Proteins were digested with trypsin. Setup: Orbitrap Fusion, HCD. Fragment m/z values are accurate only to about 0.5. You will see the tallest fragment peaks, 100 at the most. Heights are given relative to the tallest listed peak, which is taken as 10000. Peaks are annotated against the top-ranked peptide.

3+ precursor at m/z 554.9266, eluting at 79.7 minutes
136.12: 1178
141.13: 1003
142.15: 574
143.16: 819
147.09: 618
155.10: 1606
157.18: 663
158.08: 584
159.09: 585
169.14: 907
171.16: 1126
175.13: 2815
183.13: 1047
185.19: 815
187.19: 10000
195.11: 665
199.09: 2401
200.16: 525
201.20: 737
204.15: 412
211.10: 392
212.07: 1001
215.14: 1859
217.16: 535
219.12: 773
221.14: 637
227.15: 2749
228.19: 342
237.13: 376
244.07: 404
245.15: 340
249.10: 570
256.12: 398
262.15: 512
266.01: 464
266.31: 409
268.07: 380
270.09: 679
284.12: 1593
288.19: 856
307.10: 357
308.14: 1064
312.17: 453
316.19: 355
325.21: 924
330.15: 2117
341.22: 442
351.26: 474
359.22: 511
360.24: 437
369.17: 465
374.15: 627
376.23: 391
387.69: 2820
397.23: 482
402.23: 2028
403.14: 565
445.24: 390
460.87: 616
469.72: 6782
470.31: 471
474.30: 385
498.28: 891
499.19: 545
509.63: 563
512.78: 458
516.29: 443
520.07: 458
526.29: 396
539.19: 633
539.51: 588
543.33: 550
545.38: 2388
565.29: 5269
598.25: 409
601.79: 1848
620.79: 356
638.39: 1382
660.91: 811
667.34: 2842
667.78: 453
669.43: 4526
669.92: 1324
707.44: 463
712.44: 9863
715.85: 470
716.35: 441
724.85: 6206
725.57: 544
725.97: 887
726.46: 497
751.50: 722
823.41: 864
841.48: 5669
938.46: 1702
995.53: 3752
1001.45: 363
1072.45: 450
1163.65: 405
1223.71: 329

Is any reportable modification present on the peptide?
Nope.

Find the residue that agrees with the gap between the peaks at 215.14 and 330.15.
Gap of 115.01 observed, consistent with residue mass 115.03 for aspartate (D).

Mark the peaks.
  175.13 y1 +R
  262.15 y2 +S
  376.23 y3 +N
  545.38 y9^2+
  601.79 y10^2+ +I
  667.34 y11^2+ +M
  724.85 y12^2+ +D
  215.14 b2 +DV
  330.15 b3 +D
  359.22 y3-NH3
  312.17 b3-H2O
  187.19 a2
  387.69 b7^2+ or y6^2+

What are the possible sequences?
DVDMIAEDIRENSR
Probability: 0.99

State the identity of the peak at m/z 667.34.
m/z 667.34 is y11^2+: the last 11 residues (MIAEDIRENSR), charge 2+.

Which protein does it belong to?
RNA helicase (AB1Y20_017704, A0AB34JP82), residues 369 to 382.